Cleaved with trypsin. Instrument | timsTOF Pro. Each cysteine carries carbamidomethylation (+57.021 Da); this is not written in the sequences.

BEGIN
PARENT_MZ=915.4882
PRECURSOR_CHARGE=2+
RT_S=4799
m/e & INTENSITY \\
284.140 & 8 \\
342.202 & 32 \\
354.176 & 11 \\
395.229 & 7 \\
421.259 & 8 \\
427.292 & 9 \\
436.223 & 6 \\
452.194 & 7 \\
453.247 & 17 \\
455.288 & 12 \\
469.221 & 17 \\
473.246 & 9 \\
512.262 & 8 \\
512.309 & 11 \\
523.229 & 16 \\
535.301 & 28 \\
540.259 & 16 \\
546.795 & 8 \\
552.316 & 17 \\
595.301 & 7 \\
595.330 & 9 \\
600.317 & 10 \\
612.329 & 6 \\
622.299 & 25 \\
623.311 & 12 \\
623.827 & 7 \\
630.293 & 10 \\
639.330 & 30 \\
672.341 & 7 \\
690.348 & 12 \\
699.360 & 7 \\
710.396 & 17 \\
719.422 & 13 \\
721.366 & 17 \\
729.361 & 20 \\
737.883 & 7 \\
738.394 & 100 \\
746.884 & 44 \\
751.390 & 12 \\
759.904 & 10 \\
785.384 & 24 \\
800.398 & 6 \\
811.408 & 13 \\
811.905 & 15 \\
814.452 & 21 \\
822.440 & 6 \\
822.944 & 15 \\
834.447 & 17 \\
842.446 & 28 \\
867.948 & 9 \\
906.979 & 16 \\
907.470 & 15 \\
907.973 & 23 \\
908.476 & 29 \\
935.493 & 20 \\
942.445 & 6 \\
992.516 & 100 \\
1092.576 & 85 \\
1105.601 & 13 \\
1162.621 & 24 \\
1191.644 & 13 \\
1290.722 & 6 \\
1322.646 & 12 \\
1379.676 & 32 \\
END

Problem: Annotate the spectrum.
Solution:
ion	m/z
y3	395.229
y7	785.384
y10	1092.576
y10 2+	546.795
y11	1191.644
y12	1290.722
y16 2+	822.440
b2	284.140
b4	469.221
b5	540.259
b6	639.330
b7	738.394
b4-NH3	452.194
b5-NH3	523.229
b6-NH3	622.299
b7-NH3	721.366
a5	512.262
a7	710.396
p-NH3 2+	906.979
PGQA internal	354.176
PGQAV internal	453.247
PGQAVV internal	552.316

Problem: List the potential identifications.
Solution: WPGQAVVPPISMATTFK, probability 99%

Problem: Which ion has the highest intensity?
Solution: mz=738.394; ion=b7; description=the first 7 residues (WPGQAVV), charge 1+

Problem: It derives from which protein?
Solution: cystathionine gamma-lyase (EDS130_LOCUS13583, A0A814EXE2, Adineta ricciae), residues 44 to 60; the same sequence is also encoded elsewhere (other genes: 4).